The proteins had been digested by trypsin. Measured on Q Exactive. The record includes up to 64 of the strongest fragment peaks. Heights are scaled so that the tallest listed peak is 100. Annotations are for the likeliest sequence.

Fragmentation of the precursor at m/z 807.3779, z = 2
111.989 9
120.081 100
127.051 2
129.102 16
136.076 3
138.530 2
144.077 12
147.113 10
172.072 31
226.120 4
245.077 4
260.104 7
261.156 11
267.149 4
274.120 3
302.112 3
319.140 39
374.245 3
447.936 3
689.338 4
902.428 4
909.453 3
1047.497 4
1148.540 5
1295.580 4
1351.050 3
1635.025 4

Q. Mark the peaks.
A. 147.11 -> y1 +K; 261.16 -> y2 +N; 374.25 -> y3 +L; 689.34 -> y6 +ADE; 1047.50 -> y9 +EQT; 1148.54 -> y10 +T; 172.07 -> b2 +NG; 319.14 -> b3 +F; 129.10 -> y1-H2O; 302.11 -> b3-NH3; 144.08 -> a2; 245.08 -> int(DE); 120.08 -> imm(F)

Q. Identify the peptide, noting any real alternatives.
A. NGFFTEQTADELNK 0.99

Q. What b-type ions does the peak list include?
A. b2 and b3.

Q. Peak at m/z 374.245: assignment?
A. Peak at m/z 374.245, assigned y3: the last 3 residues (LNK), charge 1+.